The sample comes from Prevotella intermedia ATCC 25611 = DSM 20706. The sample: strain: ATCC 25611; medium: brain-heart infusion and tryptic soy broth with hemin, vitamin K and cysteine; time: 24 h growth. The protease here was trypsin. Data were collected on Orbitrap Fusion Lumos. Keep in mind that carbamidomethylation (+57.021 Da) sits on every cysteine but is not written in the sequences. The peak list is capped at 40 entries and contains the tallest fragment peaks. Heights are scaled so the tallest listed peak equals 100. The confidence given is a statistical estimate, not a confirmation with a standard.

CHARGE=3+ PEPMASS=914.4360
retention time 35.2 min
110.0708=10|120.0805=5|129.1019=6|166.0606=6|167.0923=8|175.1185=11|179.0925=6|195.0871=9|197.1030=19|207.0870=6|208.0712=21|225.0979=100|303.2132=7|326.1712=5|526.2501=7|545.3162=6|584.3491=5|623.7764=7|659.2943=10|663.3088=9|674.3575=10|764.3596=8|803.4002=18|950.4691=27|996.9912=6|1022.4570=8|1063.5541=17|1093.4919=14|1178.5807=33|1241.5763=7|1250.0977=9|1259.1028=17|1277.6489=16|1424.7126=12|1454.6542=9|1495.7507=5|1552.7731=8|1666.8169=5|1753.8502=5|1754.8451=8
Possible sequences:
  SHPLDAEHTSNGAFVDLFEENQKR | 99%
Modifications: none
Mass error: +0.7 ppm
Intensity explained: 78%
Backbone bonds with an ion: 15 of 23
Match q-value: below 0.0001
Interpreted peaks: 175.1185 [y1 +R] | 303.2132 [y2 +K] | 545.3162 [y4 +NQ] | 674.3575 [y5 +E] | 803.4002 [y6 +E] | 950.4691 [y7 +F] | 1063.5541 [y8 +L] | 1178.5807 [y9 +D] | 1277.6489 [y10 +V] | 1424.7126 [y11 +F] | 1495.7507 [y12 +A] | 1552.7731 [y13 +G] | 1666.8169 [y14 +N] | 1753.8502 [y15 +S] | 1259.1028 [y22++] | 225.0979 [b2 +SH] | 623.7764 [b12++] | 659.2943 [b13++ +A] | 1250.0977 [y22-H2O++] | 207.0870 [b2-H2O] | 197.1030 [a2] | 326.1712 [int. PLD] | 526.2501 [int. PLDAE] | 663.3088 [int. PLDAEH] | 110.0708 [Imm-H] | 120.0805 [Imm-F] | 1754.8451 [y15 13C]